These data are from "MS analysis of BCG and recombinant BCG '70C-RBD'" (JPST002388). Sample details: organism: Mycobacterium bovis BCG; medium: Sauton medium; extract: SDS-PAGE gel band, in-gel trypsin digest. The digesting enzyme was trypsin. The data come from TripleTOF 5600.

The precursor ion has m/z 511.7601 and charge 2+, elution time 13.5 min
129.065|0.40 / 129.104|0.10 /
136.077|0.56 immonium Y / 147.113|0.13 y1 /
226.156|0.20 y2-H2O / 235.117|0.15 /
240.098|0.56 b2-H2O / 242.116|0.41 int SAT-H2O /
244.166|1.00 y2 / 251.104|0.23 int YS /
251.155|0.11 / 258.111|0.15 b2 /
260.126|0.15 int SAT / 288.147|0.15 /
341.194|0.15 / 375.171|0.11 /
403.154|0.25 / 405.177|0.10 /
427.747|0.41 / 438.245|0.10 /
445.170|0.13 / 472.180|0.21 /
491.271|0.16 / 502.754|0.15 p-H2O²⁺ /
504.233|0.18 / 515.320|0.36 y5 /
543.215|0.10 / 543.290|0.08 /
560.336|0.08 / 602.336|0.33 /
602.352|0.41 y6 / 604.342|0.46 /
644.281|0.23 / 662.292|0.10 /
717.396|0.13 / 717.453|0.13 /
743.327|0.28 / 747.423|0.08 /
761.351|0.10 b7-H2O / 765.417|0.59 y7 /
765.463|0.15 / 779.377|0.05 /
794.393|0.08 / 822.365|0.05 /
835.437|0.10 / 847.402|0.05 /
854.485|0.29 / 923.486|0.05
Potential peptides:
1. EQYSATVPK (0.99)
PTMs: none; Formula: C45H71N11O16; Calculated mass: 1021.5080 Da; Error: -2.3 ppm; Backbone bonds with an ion: 5 of 8